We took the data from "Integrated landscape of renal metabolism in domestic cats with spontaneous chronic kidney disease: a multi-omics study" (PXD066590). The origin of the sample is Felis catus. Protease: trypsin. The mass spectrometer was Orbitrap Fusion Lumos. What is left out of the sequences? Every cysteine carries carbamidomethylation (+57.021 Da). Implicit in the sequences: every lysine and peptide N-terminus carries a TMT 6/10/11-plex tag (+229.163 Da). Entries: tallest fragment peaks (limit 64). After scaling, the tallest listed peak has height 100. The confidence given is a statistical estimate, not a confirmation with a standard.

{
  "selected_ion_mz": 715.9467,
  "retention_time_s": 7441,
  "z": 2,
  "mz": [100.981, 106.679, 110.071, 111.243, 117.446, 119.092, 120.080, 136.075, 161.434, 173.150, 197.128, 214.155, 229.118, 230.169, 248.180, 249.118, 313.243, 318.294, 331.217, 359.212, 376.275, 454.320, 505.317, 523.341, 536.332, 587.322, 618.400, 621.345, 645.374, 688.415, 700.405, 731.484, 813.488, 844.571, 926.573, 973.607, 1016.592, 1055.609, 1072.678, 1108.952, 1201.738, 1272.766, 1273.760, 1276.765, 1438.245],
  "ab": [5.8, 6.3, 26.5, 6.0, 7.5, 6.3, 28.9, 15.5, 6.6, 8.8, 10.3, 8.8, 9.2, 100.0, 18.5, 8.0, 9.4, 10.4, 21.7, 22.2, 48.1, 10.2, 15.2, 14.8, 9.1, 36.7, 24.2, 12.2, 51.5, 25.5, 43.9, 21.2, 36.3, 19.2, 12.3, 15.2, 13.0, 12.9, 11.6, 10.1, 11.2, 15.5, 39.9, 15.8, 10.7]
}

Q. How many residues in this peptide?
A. 8 amino acid residues.

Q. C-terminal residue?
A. Lysine (K)

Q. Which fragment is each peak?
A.
376.28: y1+
505.32: y2+
618.40: y3+
731.48: y4+
844.57: y5+
973.61: y6+
1072.68: y7+
359.21: b1+
587.32: b3+
700.41: b4+
813.49: b5+
926.57: b6+
1055.61: b7+
331.22: a1+
230.17: cleaved tag

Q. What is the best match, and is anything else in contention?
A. {"EVELILEK": "99%"}

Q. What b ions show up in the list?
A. b1, b3, b4, b5, b6 and b7.

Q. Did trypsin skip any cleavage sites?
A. Zero missed sites.

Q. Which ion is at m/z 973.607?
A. mz=973.607; ion=y6+; description=the last 6 residues (ELILEK), charge 1+